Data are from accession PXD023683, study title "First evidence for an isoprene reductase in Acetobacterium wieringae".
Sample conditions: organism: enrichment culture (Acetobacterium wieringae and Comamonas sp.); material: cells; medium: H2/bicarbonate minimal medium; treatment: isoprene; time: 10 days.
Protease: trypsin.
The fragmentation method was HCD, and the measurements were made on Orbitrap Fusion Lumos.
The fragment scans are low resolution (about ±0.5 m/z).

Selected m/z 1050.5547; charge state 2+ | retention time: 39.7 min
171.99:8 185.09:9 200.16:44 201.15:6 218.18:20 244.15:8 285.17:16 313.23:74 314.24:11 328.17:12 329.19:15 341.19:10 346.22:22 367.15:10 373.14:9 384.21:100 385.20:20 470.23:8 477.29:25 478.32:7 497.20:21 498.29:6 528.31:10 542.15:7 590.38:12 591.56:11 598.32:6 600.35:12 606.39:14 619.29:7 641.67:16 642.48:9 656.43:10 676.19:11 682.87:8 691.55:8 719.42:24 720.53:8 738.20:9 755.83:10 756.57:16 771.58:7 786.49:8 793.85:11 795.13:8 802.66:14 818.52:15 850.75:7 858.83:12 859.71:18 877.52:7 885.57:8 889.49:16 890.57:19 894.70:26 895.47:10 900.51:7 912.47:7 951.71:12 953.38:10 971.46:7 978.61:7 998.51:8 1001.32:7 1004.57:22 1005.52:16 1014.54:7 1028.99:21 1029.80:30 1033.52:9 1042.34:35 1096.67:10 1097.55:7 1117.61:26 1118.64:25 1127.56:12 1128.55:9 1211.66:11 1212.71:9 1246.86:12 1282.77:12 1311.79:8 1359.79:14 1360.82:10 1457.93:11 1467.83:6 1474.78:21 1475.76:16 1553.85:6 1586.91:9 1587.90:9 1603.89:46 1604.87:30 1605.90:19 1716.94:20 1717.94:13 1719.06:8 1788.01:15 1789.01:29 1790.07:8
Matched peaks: b2 = 200.16 | y2 = 218.18 | a3 = 285.17 | b3 = 313.23 | y3-H2O = 328.17 | y3-NH3 = 329.19 | y3 = 346.22 | b4 = 384.21 | b4 iso1 = 385.20 | y4 = 477.29 | y4 iso1 = 478.32 | b5 = 497.20 | b5 iso1 = 498.29 | y5 = 590.38 | a6 = 598.32 | b11++ = 606.39 | b13++ = 691.55 | y6 = 719.42 | y6 iso1 = 720.53 | y13++ = 738.20 | y14++ = 802.66 | y7 = 818.52 | y8 = 889.49 | y16++ = 894.70 | y9 = 1004.57 | y9 iso1 = 1005.52 | b10 = 1096.67 | b10 iso1 = 1097.55 | y10 = 1117.61 | b11 = 1211.66 | b11 iso1 = 1212.71 | b12 = 1282.77 | y12 = 1359.79 | y12 iso1 = 1360.82 | y13 = 1474.78 | y13 iso1 = 1475.76 | y14 = 1603.89 | y14 iso1 = 1604.87 | y15 = 1716.94 | y15 iso1 = 1717.94 | y16 = 1788.01
Ranking:
  [+43.0058]-GVIAIEDNKLDAVELMQAK | highly likely, 90%
Elemental formula: C90H154N24O31S | Calculated monoisotopic mass: 2099.0933 Da | Mass error: +0.8 ppm | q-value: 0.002 | Order taken from the database: G1-V2, N8-K9, A18-K19